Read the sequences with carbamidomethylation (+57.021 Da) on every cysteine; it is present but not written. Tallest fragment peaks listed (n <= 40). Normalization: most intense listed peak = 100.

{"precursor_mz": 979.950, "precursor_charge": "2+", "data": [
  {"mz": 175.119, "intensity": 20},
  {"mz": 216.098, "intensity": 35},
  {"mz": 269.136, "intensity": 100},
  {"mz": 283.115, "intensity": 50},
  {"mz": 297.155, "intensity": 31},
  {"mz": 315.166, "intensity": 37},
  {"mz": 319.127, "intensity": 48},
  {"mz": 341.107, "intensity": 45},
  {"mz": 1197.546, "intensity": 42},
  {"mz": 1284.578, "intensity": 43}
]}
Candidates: {"NTVMTQSPTSMFTSVGDR": "90%"}
Modifications: none; Elemental formula: C80H131N23O30S2; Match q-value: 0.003
Interpreted peaks:
175.119	y1
216.098	b2
297.155	b3-H2O
315.166	b3
1197.546	y11
1284.578	y12

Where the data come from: The sample analysed here came from Rattus norvegicus. The study defines the protein composition of scent marks deposited by female rats and compares it with voided urine and clitoral gland extracts to identify the tissue origin of scent proteins. Samples come from Brown Norway and Wistar Han laboratory females and from wild-caught females, and were analysed by label-free quantitative proteomics. Experimental condition: method: nanoLC-MS/MS, data-dependent acquisition, label-free. The peptides result from digestion with trypsin.